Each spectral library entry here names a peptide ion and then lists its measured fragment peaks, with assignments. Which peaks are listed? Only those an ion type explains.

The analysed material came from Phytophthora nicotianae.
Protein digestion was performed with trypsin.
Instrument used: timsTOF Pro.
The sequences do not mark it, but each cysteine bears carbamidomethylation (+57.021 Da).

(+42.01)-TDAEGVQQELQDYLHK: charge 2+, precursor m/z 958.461
> 459.175 17 (b4)
> 516.196 57 (b5)
> 560.323 15 (y4)
> 615.265 41 (b6)
> 675.351 22 (y5)
> 803.408 17 (y6)
> 916.494 27 (y7)
> 1000.425 14 (b9)
> 1045.533 29 (y8)
> 1173.596 25 (y9)
> 1284.637 13 (y10-NH3)
> 1301.653 25 (y10)
> 1457.749 70 (y12)
> 1657.812 34 (y14)
> 1915.911 999 (prec)
Conf.: 0.99

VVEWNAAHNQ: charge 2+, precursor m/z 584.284
> 323.149 15 (int. AHN)
> 328.187 76 (b3)
> 398.179 168 (y3)
> 501.211 40 (int. EWNA)
> 523.230 24 (y5-NH3)
> 529.241 14 (int. VEWN)
> 534.748 15 (y9(2+))
> 540.256 145 (y5)
> 637.270 97 (y6-NH3)
> 654.296 459 (y6)
> 699.345 30 (b6)
> 753.354 18 (b7-NH3)
> 823.351 296 (y7-NH3)
> 840.377 675 (y7)
> 969.417 999 (y8)
> 1068.487 188 (y9)
Conf.: 0.99